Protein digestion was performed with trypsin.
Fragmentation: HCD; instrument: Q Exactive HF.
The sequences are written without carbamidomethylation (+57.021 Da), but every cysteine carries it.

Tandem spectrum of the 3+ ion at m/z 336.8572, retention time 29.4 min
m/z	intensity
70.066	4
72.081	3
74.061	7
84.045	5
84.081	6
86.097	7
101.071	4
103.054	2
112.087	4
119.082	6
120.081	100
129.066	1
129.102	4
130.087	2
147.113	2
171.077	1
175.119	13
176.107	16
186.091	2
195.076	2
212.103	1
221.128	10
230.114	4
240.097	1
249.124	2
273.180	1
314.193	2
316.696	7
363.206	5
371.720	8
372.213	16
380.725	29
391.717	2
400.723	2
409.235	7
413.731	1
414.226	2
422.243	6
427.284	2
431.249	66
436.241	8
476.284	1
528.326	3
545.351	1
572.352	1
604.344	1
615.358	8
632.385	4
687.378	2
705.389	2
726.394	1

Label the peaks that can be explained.
175.119 y1 +R, 545.351 y4 +TLR, 273.180 y4++, 632.385 y5 +S, 316.696 y5++, 380.725 y6++ +Q, 431.249 y7++ +T, 249.124 b2 +FT, 314.193 y2-NH3, 528.326 y4-NH3, 615.358 y5-NH3, 371.720 y6-H2O++, 372.213 y6-NH3++, 422.243 y7-H2O++, 221.128 a2, 212.103 internal TQ-H2O, 230.114 internal TQ, 74.061 Imm-T, 84.045 Imm-Q-NH3, 86.097 Imm-L/I, 101.071 Imm-Q, 112.087 Imm-R-NH3, 120.081 Imm-F

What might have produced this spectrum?
FTQSTLRR
ID confidence: almost certain, 99%
Close rivals: none found

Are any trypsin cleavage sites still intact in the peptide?
1: after R7.

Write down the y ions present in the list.
y1, y4, y5, y6 and y7.

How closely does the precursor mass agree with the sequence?
The m/z calculates to 336.8577, so the error is -1.4 ppm.